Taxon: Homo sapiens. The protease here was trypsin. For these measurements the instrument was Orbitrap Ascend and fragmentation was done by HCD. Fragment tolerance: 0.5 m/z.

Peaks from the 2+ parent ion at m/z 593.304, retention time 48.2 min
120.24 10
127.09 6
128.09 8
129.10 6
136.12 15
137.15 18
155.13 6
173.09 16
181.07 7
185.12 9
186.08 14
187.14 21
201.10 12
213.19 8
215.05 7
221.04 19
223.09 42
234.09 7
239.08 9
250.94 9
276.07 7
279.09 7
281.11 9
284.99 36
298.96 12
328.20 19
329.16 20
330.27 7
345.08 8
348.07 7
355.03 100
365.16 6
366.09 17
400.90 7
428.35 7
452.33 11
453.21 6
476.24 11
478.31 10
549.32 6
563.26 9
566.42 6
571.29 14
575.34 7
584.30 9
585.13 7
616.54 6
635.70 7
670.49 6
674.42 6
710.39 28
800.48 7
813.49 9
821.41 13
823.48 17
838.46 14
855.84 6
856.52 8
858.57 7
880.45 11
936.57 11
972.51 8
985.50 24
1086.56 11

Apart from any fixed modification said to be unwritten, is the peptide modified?
Yes, the peptide has a heavy SILAC label on K10.

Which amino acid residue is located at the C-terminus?
Lysine, symbol K.

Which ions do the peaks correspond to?
155.13 is y1 +K(+8.01), 563.26 is y5, 838.46 is y7 +QF, 985.50 is y8 +F, 1086.56 is y9 +T, 201.10 is b2 +VT, 348.07 is b3 +F, 137.15 is y1-H2O, 239.08 is y2-NH3, 821.41 is y7-NH3, 856.52 is b7-NH3, 173.09 is a2, 476.24 is y4 or b4, 710.39 is y6 or b6, 584.30 is precursor-H2O^2, 120.24 is imm. F, 136.12 is imm. Y

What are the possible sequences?
VTFQFSYGTK(+8.01) (99%)

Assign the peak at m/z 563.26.
The peak at m/z 563.26 is y5: the last 5 residues (SYGTK), charge 1+.

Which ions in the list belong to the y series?
y1, y5, y7, y8 and y9.